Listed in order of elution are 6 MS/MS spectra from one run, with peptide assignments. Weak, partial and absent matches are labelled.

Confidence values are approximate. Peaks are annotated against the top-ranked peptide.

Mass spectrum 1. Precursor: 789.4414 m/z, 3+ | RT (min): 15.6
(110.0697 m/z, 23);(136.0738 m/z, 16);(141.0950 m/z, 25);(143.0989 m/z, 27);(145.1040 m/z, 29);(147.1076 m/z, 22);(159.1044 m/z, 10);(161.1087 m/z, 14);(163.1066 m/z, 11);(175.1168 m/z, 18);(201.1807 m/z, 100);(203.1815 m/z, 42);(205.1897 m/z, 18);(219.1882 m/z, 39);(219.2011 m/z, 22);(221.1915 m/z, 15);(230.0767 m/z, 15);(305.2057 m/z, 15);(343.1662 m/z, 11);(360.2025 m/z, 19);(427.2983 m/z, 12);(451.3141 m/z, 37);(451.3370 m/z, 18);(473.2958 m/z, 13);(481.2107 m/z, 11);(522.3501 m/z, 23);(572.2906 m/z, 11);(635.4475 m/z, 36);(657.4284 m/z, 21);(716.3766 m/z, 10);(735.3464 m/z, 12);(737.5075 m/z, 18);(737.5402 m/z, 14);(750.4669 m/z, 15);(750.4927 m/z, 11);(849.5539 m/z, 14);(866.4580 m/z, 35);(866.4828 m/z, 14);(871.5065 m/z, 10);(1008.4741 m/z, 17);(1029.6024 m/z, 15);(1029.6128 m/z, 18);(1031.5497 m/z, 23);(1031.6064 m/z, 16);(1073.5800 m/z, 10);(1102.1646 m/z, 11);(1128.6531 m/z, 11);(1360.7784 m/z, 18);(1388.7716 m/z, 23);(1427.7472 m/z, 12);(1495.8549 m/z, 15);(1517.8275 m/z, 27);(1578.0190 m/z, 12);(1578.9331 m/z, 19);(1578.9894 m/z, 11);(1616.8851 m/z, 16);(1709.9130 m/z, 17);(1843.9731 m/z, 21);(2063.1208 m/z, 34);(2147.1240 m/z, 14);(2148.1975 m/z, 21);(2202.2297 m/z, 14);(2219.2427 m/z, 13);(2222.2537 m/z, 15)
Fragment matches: 110.0697 (imm H); 136.0738 (imm Y); 451.3141 (y1); 522.3501 (y2); 635.4475 (y3); 737.5075 (b1); 750.4669 (y4); 866.4580 (b9(2+)); 1029.6128 (b3); 1517.8275 (b7); 1616.8851 (b8)
Match: (itraq8)-K(itraq8)YELSHEVDLAK(itraq8) plus a sodium ion in place of a proton (+21.982 Da), site not determined [90%]

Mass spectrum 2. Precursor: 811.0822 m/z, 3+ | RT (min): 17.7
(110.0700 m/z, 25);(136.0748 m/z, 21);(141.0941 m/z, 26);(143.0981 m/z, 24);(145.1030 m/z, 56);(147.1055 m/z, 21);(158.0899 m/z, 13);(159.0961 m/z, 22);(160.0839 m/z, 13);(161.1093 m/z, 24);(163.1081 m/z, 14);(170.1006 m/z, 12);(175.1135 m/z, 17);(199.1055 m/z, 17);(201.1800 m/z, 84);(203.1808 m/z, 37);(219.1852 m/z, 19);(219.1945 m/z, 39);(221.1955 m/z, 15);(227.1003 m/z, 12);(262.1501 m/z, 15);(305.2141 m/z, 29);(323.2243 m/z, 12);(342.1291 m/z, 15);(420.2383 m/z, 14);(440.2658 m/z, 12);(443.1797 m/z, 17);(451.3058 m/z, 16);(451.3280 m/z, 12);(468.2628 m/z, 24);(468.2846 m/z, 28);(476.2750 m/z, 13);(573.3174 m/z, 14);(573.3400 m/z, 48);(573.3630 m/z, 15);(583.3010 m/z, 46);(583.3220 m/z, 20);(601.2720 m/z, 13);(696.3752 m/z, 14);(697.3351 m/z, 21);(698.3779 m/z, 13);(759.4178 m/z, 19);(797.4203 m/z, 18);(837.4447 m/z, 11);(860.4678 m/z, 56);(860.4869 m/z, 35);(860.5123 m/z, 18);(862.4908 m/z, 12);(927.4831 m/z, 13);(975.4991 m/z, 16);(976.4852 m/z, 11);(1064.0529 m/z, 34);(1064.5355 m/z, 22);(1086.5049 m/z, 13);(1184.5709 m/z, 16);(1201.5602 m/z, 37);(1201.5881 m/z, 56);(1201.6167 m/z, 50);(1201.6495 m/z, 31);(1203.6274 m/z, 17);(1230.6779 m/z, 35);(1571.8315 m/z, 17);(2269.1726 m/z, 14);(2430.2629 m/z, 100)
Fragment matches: 136.0748 (imm Y); 158.0899 (y1-NH3); 262.1501 (y2); 305.2141 (whole tag); 342.1291 (int. PED); 443.1797 (int. PEDT); 468.2846 (b1); 476.2750 (y4); 573.3400 (y5); 583.3010 (b2); 697.3351 (b3); 759.4178 (y6); 860.4678 (y7); 975.4991 (y8); 1086.5049 (y9-H2O); 1184.5709 (y10-NH3); 1201.5881 (y10); 1230.6779 (b5); 1571.8315 (b8)
Match: (itraq8)-YN(deam)NTK(itraq8)PEDTWPTISR [95%]
Elemental formula: C94[13C]14H167N27[15N]2O34 | Backbone bonds with an ion: 10 of 14

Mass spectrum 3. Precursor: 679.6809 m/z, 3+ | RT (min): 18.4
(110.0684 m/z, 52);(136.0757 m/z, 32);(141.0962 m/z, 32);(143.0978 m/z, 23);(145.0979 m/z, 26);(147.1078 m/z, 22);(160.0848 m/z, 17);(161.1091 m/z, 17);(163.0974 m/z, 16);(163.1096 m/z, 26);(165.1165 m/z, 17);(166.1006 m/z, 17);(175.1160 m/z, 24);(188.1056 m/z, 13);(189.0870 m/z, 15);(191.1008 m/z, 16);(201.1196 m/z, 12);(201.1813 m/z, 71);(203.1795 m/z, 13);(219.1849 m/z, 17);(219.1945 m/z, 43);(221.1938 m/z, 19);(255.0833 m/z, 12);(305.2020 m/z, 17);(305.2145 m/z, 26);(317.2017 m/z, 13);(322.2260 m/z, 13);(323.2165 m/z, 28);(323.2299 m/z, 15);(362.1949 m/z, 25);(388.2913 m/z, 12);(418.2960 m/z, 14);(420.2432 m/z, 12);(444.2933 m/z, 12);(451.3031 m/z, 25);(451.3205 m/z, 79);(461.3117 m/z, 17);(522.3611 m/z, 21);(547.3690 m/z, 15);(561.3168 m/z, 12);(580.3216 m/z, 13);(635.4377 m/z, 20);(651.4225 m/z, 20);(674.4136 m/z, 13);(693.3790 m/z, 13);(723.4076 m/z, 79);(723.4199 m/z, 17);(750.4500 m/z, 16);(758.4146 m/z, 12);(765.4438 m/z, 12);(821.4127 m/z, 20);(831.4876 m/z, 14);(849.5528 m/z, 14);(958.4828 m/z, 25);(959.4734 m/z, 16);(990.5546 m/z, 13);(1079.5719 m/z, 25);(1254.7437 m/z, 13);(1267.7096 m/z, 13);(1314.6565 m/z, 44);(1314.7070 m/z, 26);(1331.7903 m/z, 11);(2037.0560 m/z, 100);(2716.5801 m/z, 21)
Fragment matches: nothing assigned
Match: not identified

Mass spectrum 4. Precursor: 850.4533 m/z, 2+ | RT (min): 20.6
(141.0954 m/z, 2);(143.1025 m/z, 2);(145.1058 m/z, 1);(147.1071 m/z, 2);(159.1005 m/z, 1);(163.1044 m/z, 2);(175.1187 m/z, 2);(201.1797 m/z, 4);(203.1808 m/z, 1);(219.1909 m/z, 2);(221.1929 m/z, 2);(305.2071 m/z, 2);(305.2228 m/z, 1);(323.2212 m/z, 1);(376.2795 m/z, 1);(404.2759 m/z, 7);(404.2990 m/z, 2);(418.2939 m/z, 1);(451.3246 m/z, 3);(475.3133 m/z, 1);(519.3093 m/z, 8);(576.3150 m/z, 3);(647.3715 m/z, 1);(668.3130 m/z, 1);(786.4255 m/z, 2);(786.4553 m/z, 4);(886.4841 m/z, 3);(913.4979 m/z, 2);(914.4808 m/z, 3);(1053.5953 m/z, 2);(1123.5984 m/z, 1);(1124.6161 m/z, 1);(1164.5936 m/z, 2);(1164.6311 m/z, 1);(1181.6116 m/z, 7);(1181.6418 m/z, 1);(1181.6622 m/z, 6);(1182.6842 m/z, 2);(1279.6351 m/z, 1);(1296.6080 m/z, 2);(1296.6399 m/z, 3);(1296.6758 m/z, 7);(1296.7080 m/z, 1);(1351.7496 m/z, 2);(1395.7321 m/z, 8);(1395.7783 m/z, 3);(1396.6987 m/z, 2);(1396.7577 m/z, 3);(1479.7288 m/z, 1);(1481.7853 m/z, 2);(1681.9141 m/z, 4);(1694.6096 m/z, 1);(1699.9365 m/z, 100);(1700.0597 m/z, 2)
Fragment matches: 175.1187 (y1); 376.2795 (a1); 404.2759 (b1); 519.3093 (b2); 576.3150 (y6); 647.3715 (b3); 786.4553 (y8); 914.4808 (b6); 1124.6161 (b8); 1164.5936 (y12-NH3); 1164.6311 (b9-NH3); 1181.6418 (b9); 1279.6351 (y13-NH3); 1296.6399 (y13)
Match: (itraq8)-VDQN(-nh3)GLPLGTSVGR [65%]

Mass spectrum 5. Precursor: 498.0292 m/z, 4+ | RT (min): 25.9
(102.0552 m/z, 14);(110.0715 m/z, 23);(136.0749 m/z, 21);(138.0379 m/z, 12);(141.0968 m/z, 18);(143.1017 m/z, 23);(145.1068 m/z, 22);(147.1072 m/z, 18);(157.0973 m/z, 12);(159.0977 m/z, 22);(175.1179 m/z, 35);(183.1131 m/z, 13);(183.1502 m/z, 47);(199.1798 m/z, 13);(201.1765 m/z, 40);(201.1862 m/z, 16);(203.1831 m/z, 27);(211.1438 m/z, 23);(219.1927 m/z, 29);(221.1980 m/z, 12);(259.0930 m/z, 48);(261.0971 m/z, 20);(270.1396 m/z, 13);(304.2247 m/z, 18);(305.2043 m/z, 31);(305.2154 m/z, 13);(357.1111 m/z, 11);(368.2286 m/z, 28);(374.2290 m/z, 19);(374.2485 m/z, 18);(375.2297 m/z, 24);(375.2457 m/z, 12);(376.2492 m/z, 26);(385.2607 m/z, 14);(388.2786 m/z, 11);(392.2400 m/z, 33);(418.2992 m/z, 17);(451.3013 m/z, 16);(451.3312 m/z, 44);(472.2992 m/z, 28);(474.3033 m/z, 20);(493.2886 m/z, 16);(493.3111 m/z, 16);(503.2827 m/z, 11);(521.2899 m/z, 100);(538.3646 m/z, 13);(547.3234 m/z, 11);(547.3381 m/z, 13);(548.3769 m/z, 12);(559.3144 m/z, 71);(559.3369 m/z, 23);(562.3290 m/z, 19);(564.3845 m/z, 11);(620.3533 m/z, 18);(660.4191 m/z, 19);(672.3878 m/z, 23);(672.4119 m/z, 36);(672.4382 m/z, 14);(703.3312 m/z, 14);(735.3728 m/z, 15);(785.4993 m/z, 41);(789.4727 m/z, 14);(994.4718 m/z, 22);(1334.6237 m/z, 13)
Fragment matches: 102.0552 (imm E); 175.1179 (y1); 305.2154 (whole tag); 368.2286 (y3-NH3); 385.2607 (y3); 392.2400 (b1); 493.2886 (a2); 503.2827 (b2-H2O); 521.2899 (b2); 559.3144 (y5); 620.3533 (b3); 672.4119 (y6); 735.3728 (b4); 785.4993 (y7); 994.4718 (b7)
Match: (itraq8)-SEVDN(deam)GSPIIISSPLR [55%] or (itraq8)-SEVDNGSPIIISSPLR via the M+1 peak [35%]
A deamidated peptide is hard to tell from a heavier isotope of the unmodified one.

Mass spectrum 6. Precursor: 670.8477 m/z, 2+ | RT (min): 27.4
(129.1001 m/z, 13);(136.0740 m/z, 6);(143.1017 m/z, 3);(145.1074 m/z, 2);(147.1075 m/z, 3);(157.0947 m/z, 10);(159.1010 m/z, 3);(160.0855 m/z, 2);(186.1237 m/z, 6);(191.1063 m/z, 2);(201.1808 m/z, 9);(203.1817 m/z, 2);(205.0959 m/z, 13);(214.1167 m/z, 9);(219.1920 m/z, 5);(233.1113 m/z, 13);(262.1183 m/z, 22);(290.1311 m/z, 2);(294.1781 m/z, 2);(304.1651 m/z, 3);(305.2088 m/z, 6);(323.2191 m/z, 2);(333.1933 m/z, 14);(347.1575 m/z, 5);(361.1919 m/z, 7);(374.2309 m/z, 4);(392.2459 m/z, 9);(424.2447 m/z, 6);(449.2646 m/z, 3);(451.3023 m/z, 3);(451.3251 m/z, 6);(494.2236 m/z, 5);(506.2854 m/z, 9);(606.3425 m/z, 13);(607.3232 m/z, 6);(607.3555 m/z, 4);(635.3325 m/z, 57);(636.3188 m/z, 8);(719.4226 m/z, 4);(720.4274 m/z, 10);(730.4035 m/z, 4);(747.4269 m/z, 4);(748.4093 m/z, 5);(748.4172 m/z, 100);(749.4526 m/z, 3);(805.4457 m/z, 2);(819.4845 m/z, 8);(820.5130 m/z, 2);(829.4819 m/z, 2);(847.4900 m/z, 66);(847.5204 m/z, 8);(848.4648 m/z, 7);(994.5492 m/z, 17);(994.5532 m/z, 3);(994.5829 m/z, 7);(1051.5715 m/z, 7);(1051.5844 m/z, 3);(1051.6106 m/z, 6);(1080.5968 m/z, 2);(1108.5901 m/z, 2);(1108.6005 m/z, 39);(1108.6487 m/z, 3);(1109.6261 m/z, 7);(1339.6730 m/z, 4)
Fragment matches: 205.0959 (int. FG); 214.1167 (int. GGV); 233.1113 (y2); 262.1183 (int. FGG); 290.1311 (y3); 304.1651 (int. VFG); 347.1575 (y4); 392.2459 (b1); 449.2646 (b2); 494.2236 (y5); 506.2854 (b3); 635.3325 (b4); 730.4035 (b5-H2O); 748.4172 (b5); 819.4845 (a6); 829.4819 (b6-H2O); 847.4900 (b6); 994.5492 (b7); 1051.5715 (b8); 1080.5968 (a9); 1108.5901 (b9)
Match: (itraq8)-SGGELVFGGVD [99%]
Elemental formula: C52[13C]7H93N14[15N]O20 | Backbone bonds with an ion: 9 of 10 | Cleavage: one end was not made by the enzyme

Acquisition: Derived from Arachis hypogaea. Sample details: run type: fraction series; material: shell; extract: high-pH reversed-phase peptide fraction; itraq channels: mixed treatment conditions. Peptides were produced with trypsin as the protease. For these measurements the instrument was TripleTOF 5600.